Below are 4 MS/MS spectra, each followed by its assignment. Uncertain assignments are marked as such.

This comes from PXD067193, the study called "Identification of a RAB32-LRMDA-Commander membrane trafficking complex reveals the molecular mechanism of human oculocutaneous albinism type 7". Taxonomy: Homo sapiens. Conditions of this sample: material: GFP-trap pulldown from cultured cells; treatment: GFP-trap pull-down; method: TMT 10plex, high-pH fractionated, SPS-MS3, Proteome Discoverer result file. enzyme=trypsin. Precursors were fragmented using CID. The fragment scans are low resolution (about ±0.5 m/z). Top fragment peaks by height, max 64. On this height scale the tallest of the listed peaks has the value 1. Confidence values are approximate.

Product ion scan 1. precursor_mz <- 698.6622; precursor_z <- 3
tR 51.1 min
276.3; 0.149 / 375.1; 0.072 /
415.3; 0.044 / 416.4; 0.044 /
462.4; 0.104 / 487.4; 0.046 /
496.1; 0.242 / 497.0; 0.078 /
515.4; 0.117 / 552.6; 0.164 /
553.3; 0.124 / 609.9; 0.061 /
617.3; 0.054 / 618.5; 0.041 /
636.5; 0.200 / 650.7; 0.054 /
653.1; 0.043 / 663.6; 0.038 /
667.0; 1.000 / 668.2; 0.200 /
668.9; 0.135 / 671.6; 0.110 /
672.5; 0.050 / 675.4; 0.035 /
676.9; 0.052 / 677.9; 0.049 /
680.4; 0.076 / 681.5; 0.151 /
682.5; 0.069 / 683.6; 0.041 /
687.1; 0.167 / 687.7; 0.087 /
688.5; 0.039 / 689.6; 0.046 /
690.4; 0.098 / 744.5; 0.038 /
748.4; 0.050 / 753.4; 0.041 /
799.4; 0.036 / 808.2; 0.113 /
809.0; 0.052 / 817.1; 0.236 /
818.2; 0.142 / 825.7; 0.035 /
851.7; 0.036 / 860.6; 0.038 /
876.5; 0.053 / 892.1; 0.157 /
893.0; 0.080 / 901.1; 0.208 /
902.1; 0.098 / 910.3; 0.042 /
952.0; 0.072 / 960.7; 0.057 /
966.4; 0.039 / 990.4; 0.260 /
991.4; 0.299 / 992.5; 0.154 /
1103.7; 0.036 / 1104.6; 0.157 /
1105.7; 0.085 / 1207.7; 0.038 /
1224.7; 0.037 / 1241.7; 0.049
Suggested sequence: [+229.1629]-SQGDMQDLN[+0.9840]GNNQSVTR (low, 60%) or [+229.1629]-SQGDMQDLNGNN[+0.9840]QSVTR (very low, 15%) or [+229.1629]-SQGDMQDLNGN[+0.9840]NQSVTR (very low, 10%) or [+229.1629]-SQGDMQDLNGNNQ[+0.9840]SVTR (very low, 10%)
Protein: Signal transducer and activator of transcription 3 (STAT3, P40763)
Residues: 181-197
Fragment annotation under the best match:
276.3; 0.149 <y2> / 375.1; 0.072 <?> /
415.3; 0.044 <?> / 416.4; 0.044 <?> /
462.4; 0.104 <y4> / 487.4; 0.046 <?> /
496.1; 0.242 <?> / 497.0; 0.078 <?> /
515.4; 0.117 <?> / 552.6; 0.164 <y10^2+> /
553.3; 0.124 <?> / 609.9; 0.061 <y11^2+> /
617.3; 0.054 <b4> / 618.5; 0.041 <?> /
636.5; 0.200 <?> / 650.7; 0.054 <?> /
653.1; 0.043 <?> / 663.6; 0.038 <?> /
667.0; 1.000 <?> / 668.2; 0.200 <?> /
668.9; 0.135 <?> / 671.6; 0.110 <?> /
672.5; 0.050 <?> / 675.4; 0.035 <?> /
676.9; 0.052 <?> / 677.9; 0.049 <?> /
680.4; 0.076 <?> / 681.5; 0.151 <?> /
682.5; 0.069 <?> / 683.6; 0.041 <?> /
687.1; 0.167 <b11-H2O^2+> / 687.7; 0.087 <?> /
688.5; 0.039 <?> / 689.6; 0.046 <?> /
690.4; 0.098 <?> / 744.5; 0.038 <?> /
748.4; 0.050 <b5> / 753.4; 0.041 <?> /
799.4; 0.036 <?> / 808.2; 0.113 <b13-H2O^2+> /
809.0; 0.052 <?> / 817.1; 0.236 <b13^2+> /
818.2; 0.142 <?> / 825.7; 0.035 <y15^2+> /
851.7; 0.036 <?> / 860.6; 0.038 <b14^2+> /
876.5; 0.053 <b6> / 892.1; 0.157 <?> /
893.0; 0.080 <?> / 901.1; 0.208 <b15-H2O^2+> /
902.1; 0.098 <?> / 910.3; 0.042 <?> /
952.0; 0.072 <?> / 960.7; 0.057 <b16^2+> /
966.4; 0.039 <?> / 990.4; 0.260 <y9> /
991.4; 0.299 <b7> / 992.5; 0.154 <b7 M+1> /
1103.7; 0.036 <y10> / 1104.6; 0.157 <b8> /
1105.7; 0.085 <b8 M+1> / 1207.7; 0.038 <?> /
1224.7; 0.037 <?> / 1241.7; 0.049 <?>

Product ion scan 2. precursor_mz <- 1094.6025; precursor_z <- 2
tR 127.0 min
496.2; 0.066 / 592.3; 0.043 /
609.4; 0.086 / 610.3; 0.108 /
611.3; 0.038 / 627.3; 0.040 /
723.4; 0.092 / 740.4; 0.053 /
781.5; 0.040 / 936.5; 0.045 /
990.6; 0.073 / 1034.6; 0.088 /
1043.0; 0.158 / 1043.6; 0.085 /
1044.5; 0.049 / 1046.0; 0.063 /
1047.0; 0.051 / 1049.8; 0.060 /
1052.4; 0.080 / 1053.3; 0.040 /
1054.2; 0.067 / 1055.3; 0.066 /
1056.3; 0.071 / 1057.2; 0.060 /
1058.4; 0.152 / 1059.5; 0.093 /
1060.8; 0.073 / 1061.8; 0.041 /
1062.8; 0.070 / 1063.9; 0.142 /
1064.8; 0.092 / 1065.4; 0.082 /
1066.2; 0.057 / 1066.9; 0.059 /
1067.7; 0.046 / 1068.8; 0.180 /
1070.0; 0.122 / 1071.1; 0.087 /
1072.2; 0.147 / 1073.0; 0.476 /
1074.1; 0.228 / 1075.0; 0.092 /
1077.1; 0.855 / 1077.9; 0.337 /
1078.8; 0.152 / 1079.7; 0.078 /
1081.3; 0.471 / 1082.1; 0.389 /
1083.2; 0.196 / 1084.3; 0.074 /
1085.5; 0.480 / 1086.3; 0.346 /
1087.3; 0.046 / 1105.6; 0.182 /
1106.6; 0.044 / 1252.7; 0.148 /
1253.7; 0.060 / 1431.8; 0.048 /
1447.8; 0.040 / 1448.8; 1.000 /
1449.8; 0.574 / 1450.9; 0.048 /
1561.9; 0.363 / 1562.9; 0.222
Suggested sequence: ISVNNVLPVFDNLMQQK[+229.1629] (low, 55%) or something else (low, 45%)
Fragment annotation:
496.2; 0.066 <?> / 592.3; 0.043 <?> /
609.4; 0.086 <b6-H2O> / 610.3; 0.108 <b6-NH3> /
611.3; 0.038 <b6-NH3 M+1> / 627.3; 0.040 <b6> /
723.4; 0.092 <b7-NH3> / 740.4; 0.053 <b7> /
781.5; 0.040 <y11^2+> / 936.5; 0.045 <?> /
990.6; 0.073 <y6> / 1034.6; 0.088 <?> /
1043.0; 0.158 <?> / 1043.6; 0.085 <?> /
1044.5; 0.049 <?> / 1046.0; 0.063 <?> /
1047.0; 0.051 <?> / 1049.8; 0.060 <?> /
1052.4; 0.080 <?> / 1053.3; 0.040 <?> /
1054.2; 0.067 <?> / 1055.3; 0.066 <?> /
1056.3; 0.071 <?> / 1057.2; 0.060 <?> /
1058.4; 0.152 <?> / 1059.5; 0.093 <?> /
1060.8; 0.073 <?> / 1061.8; 0.041 <?> /
1062.8; 0.070 <?> / 1063.9; 0.142 <?> /
1064.8; 0.092 <?> / 1065.4; 0.082 <?> /
1066.2; 0.057 <?> / 1066.9; 0.059 <?> /
1067.7; 0.046 <?> / 1068.8; 0.180 <?> /
1070.0; 0.122 <?> / 1071.1; 0.087 <?> /
1072.2; 0.147 <?> / 1073.0; 0.476 <?> /
1074.1; 0.228 <?> / 1075.0; 0.092 <?> /
1077.1; 0.855 <?> / 1077.9; 0.337 <?> /
1078.8; 0.152 <?> / 1079.7; 0.078 <?> /
1081.3; 0.471 <?> / 1082.1; 0.389 <?> /
1083.2; 0.196 <?> / 1084.3; 0.074 <?> /
1085.5; 0.480 <precursor-H2O^2+> / 1086.3; 0.346 <?> /
1087.3; 0.046 <?> / 1105.6; 0.182 <y7> /
1106.6; 0.044 <y7 M+1> / 1252.7; 0.148 <y8> /
1253.7; 0.060 <y8 M+1> / 1431.8; 0.048 <y10-NH3> /
1447.8; 0.040 <?> / 1448.8; 1.000 <y10> /
1449.8; 0.574 <y10 M+1> / 1450.9; 0.048 <?> /
1561.9; 0.363 <y11> / 1562.9; 0.222 <y11 M+1>

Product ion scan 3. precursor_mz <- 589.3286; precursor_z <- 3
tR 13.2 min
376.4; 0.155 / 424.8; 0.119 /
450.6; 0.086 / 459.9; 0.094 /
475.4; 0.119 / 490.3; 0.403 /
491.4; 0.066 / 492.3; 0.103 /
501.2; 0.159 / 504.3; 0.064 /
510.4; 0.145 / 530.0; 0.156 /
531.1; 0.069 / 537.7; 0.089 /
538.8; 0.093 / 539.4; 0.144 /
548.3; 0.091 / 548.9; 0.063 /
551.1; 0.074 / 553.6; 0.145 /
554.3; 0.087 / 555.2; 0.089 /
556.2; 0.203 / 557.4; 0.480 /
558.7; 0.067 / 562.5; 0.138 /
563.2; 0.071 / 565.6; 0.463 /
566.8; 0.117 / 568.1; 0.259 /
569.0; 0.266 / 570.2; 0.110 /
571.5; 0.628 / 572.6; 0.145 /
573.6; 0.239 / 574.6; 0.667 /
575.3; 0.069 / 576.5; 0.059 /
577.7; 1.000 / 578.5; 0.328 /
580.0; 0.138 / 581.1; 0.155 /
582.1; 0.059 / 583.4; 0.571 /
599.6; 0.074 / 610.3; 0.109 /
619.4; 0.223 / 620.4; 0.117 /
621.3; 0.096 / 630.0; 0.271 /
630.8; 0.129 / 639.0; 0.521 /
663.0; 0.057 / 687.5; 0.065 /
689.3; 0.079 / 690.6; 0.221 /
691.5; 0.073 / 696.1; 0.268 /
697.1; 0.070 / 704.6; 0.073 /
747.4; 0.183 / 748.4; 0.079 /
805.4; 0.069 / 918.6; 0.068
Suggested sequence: K[+229.1629]TETQTTGAENK[+229.1629] (medium, 80%) or [+229.1629]-KTETQTTGAENK[+229.1629] (very low, 15%)
Protein: Kanadaptin (SLC4A1AP, Q9BWU0)
Residues: 534-545
Fragment annotation under the best match:
376.4; 0.155 <y1> / 424.8; 0.119 <y6^2+> /
450.6; 0.086 <?> / 459.9; 0.094 <b6^2+> /
475.4; 0.119 <y7^2+> / 490.3; 0.403 <y2> /
491.4; 0.066 <y2 M+1> / 492.3; 0.103 <?> /
501.2; 0.159 <?> / 504.3; 0.064 <?> /
510.4; 0.145 <b7^2+> / 530.0; 0.156 <?> /
531.1; 0.069 <?> / 537.7; 0.089 <?> /
538.8; 0.093 <b8^2+> / 539.4; 0.144 <y8^2+> /
548.3; 0.091 <?> / 548.9; 0.063 <?> /
551.1; 0.074 <?> / 553.6; 0.145 <?> /
554.3; 0.087 <?> / 555.2; 0.089 <?> /
556.2; 0.203 <?> / 557.4; 0.480 <?> /
558.7; 0.067 <?> / 562.5; 0.138 <?> /
563.2; 0.071 <?> / 565.6; 0.463 <?> /
566.8; 0.117 <?> / 568.1; 0.259 <?> /
569.0; 0.266 <?> / 570.2; 0.110 <?> /
571.5; 0.628 <?> / 572.6; 0.145 <?> /
573.6; 0.239 <?> / 574.6; 0.667 <b9^2+> /
575.3; 0.069 <?> / 576.5; 0.059 <?> /
577.7; 1.000 <?> / 578.5; 0.328 <?> /
580.0; 0.138 <?> / 581.1; 0.155 <?> /
582.1; 0.059 <?> / 583.4; 0.571 <precursor-H2O^3+> /
599.6; 0.074 <?> / 610.3; 0.109 <?> /
619.4; 0.223 <y3> / 620.4; 0.117 <y3 M+1> /
621.3; 0.096 <?> / 630.0; 0.271 <b10-H2O^2+> /
630.8; 0.129 <?> / 639.0; 0.521 <b10^2+> /
663.0; 0.057 <?> / 687.5; 0.065 <?> /
689.3; 0.079 <?> / 690.6; 0.221 <?> /
691.5; 0.073 <?> / 696.1; 0.268 <b11^2+ or y11-H2O^2+> /
697.1; 0.070 <?> / 704.6; 0.073 <?> /
747.4; 0.183 <y5> / 748.4; 0.079 <y5 M+1> /
805.4; 0.069 <?> / 918.6; 0.068 <b6>

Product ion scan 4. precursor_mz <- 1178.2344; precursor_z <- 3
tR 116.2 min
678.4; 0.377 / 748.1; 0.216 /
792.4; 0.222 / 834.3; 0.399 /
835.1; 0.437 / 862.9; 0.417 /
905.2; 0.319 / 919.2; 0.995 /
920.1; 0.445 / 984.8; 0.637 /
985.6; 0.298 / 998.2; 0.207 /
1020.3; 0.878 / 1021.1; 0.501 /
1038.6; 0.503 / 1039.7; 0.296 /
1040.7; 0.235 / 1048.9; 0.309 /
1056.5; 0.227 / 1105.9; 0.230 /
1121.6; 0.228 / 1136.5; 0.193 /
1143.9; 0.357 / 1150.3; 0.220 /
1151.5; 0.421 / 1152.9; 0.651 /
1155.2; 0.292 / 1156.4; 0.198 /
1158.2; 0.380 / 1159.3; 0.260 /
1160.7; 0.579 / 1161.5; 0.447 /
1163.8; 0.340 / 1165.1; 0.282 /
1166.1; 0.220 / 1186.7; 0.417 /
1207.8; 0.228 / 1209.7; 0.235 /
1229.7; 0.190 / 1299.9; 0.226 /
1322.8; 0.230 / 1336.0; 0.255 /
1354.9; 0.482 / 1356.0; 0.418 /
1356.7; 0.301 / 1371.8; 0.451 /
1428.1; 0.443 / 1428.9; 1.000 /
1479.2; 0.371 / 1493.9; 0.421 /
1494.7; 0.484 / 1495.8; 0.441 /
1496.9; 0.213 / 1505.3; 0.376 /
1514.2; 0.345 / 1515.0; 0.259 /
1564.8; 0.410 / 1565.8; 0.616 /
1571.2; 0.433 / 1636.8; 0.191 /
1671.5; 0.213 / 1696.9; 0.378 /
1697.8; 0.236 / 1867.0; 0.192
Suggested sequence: [+229.1629]-LHSQEVDLGSAQGDGLMAGN[+0.9840]DSEEALTALMSR (very low, 35%) or [+229.1629]-LHSQEVDLGSAQ[+0.9840]GDGLMAGNDSEEALTALMSR (very low, 15%) or [+229.1629]-LHSQ[+0.9840]EVDLGSAQGDGLMAGNDSEEALTALMSR (very low, 15%) or [+229.1629]-LHSQEVDLGSAQGDGLMAGNDSEEALTALMSR with an M+1 precursor (very low, 5%) or something else (very low, 30%)
Fragment annotation under the best match:
678.4; 0.377 <y6> / 748.1; 0.216 <b12^2+ or y14^2+> /
792.4; 0.222 <?> / 834.3; 0.399 <b14^2+> /
835.1; 0.437 <?> / 862.9; 0.417 <?> /
905.2; 0.319 <?> / 919.2; 0.995 <b16^2+> /
920.1; 0.445 <?> / 984.8; 0.637 <b17^2+> /
985.6; 0.298 <?> / 998.2; 0.207 <?> /
1020.3; 0.878 <y20^2+ or b18^2+> / 1021.1; 0.501 <?> /
1038.6; 0.503 <b7> / 1039.7; 0.296 <b7 M+1> /
1040.7; 0.235 <?> / 1048.9; 0.309 <b19^2+> /
1056.5; 0.227 <?> / 1105.9; 0.230 <b20^2+> /
1121.6; 0.228 <?> / 1136.5; 0.193 <?> /
1143.9; 0.357 <?> / 1150.3; 0.220 <?> /
1151.5; 0.421 <b8> / 1152.9; 0.651 <?> /
1155.2; 0.292 <?> / 1156.4; 0.198 <?> /
1158.2; 0.380 <?> / 1159.3; 0.260 <?> /
1160.7; 0.579 <?> / 1161.5; 0.447 <?> /
1163.8; 0.340 <b21^2+> / 1165.1; 0.282 <?> /
1166.1; 0.220 <?> / 1186.7; 0.417 <?> /
1207.8; 0.228 <y11> / 1209.7; 0.235 <?> /
1229.7; 0.190 <?> / 1299.9; 0.226 <?> /
1322.8; 0.230 <y12> / 1336.0; 0.255 <b24^2+> /
1354.9; 0.482 <?> / 1356.0; 0.418 <?> /
1356.7; 0.301 <?> / 1371.8; 0.451 <b25^2+> /
1428.1; 0.443 <b26^2+> / 1428.9; 1.000 <?> /
1479.2; 0.371 <b27^2+> / 1493.9; 0.421 <?> /
1494.7; 0.484 <y14> / 1495.8; 0.441 <y14 M+1> /
1496.9; 0.213 <?> / 1505.3; 0.376 <?> /
1514.2; 0.345 <b28^2+> / 1515.0; 0.259 <?> /
1564.8; 0.410 <?> / 1565.8; 0.616 <y15> /
1571.2; 0.433 <b29^2+> / 1636.8; 0.191 <?> /
1671.5; 0.213 <?> / 1696.9; 0.378 <y16> /
1697.8; 0.236 <y16 M+1> / 1867.0; 0.192 <y18>